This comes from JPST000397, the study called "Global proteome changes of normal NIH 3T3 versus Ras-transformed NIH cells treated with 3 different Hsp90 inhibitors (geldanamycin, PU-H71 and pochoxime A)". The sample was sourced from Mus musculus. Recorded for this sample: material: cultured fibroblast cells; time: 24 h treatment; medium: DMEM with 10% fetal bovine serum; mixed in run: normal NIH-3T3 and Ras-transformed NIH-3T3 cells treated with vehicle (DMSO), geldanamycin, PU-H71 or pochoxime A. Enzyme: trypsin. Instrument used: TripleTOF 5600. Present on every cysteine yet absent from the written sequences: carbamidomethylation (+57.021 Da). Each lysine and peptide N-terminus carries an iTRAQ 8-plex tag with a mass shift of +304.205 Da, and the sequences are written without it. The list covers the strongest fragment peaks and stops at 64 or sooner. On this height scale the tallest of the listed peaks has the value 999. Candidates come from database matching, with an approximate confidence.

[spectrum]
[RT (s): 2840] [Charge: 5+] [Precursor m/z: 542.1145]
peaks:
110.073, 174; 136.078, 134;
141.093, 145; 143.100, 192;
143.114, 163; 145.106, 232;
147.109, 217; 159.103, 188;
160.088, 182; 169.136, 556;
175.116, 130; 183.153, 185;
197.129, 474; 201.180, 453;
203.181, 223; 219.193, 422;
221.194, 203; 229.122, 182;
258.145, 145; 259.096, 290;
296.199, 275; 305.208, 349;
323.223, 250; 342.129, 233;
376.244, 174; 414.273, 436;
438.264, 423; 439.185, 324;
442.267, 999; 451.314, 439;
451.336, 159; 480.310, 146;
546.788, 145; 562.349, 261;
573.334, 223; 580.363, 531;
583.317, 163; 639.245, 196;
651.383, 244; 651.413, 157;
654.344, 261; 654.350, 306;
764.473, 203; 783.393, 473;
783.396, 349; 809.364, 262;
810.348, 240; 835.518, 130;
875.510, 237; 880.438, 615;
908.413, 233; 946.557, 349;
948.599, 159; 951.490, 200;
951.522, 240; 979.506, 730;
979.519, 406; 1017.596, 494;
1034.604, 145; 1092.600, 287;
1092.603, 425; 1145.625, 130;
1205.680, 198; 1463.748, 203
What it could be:
1) HPDEPVLLEEPVVLALAEK - 0.99
Bonds covered: 13 of 18 | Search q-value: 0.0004
Explained peaks:
110.073	imm. H
296.199	int. PVV
342.129	int. PDE
414.273	a1
442.267	b1
451.314	y1
562.349	y2-H2O
580.363	y2
654.350	b3
764.473	y4
783.393	b4
835.518	y5
880.438	b5
948.599	y6
951.522	a6
979.519	b6
1092.600	b7
1205.680	b8
1463.748	b10